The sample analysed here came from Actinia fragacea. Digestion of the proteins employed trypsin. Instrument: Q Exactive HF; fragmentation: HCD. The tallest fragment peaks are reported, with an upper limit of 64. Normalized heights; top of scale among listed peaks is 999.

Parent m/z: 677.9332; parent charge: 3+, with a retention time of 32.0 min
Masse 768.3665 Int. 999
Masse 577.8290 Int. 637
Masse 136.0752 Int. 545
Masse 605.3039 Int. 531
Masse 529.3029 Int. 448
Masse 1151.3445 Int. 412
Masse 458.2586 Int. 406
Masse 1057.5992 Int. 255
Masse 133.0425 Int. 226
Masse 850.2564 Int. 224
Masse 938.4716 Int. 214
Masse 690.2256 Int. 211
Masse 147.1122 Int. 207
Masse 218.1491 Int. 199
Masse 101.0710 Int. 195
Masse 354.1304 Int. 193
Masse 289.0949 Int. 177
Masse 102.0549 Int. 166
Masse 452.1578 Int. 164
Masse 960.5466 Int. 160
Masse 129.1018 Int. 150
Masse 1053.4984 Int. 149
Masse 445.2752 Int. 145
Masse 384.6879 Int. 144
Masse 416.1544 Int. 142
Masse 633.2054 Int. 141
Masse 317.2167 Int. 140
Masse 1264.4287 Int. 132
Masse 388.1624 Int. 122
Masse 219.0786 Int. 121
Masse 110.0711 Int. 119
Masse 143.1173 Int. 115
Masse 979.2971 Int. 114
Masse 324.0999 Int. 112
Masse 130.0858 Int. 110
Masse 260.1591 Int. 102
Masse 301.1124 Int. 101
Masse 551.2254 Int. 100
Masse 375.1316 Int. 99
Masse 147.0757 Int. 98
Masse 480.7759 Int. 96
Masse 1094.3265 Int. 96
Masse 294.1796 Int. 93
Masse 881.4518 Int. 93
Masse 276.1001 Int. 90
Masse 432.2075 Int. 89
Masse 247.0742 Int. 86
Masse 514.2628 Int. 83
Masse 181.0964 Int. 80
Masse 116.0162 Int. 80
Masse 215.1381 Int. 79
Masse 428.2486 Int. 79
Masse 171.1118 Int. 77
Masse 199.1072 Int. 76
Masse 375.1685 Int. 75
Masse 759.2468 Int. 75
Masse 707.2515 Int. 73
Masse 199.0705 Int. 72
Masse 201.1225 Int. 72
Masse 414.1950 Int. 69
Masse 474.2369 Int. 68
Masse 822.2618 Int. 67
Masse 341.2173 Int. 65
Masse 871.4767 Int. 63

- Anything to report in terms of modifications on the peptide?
  Yes, the peptide bears carbamidomethylation on C5, carbamidomethylation on C7 and carbamidomethylation on C13.

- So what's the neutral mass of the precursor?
  Take the m/z, subtract 1.00728, multiply what remains by 3, and you get 2030.778 Da.

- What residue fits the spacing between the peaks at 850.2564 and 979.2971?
  Taking the difference yields 129.0407, in agreement with glutamate (E), residue mass 129.0426.

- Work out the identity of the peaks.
  101.0710 (Q immonium) | 102.0549 (E immonium) | 110.0711 (H immonium) | 129.1018 (y1-H2O) | 130.0858 (y1-NH3) | 133.0425 (C(cam) immonium) | 136.0752 (Y immonium) | 143.1173 (int(GL-CO)) | 147.1122 (y1) | 171.1118 (int(GL)) | 201.1225 (y2-NH3) | 218.1491 (y2) | 289.0949 (int(C(+57.02)Q)) | 317.2167 (y3) | 324.0999 (int(YC(+57.02))) | 384.6879 (y6²⁺) | 388.1624 (a3) | 416.1544 (b3) | 428.2486 (y4-NH3) | 445.2752 (y4) | 452.1578 (int(YC(+57.02)Q)) | 551.2254 (int(YC(+57.02)QV)) | 605.3039 (y5) | 633.2054 (b5) | 690.2256 (b6) | 768.3665 (y6) | 822.2618 (a7) | 850.2564 (b7) | 881.4518 (y7) | 938.4716 (y8) | 979.2971 (b8) | 1053.4984 (y9) | 1094.3265 (b9) | 1151.3445 (b10) | 1264.4287 (b11)

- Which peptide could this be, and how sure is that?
  DYHGC(+57.02)GC(+57.02)EDGLYC(+57.02)QVAK
Certainty: almost certain, 99%
Also possible: none close